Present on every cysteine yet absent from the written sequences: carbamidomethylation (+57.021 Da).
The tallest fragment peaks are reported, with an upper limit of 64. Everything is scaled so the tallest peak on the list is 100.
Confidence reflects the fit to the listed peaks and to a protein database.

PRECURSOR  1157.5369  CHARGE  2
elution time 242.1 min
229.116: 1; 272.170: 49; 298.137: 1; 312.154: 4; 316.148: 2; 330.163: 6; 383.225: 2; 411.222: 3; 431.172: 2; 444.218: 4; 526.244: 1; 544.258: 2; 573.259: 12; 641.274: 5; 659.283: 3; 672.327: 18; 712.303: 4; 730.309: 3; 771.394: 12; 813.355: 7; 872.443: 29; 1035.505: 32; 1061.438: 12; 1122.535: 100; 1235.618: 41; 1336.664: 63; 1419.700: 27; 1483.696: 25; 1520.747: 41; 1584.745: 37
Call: LDTVDDATM(+15.99)TLSYTVVEGDPR
Assignment confidence: confident, 99%
Not ruled out: none close
Explained intensity: 99%; Organism: Physcomitrium patens; Precursor neutral mass: 2313.059 Da; Order not fixed by the main ion series: L1-D2, V4-D5, G18-D19, P20-R21
Explained peaks:
mz,ion
229.116,b2
272.170,y2
298.137,int DTV-18
312.154,b3-18
316.148,int DTV
330.163,b3
411.222,b4-18
431.172,int DTVD
444.218,y4
526.244,b5-18
544.258,b5
573.259,y5
641.274,b6-18
659.283,b6
672.327,y6
712.303,b7-18
771.394,y7
813.355,b8-18
872.443,y8
1035.505,y9
1061.438,b10-18
1122.535,y10
1235.618,y11
1336.664,y12
1419.700,y13-64
1483.696,y13
1520.747,y14-64
1584.745,y14

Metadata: The origin of the sample is Physcomitrium patens. Digestion of the proteins employed trypsin. Acquisition was done on LTQ Orbitrap Velos.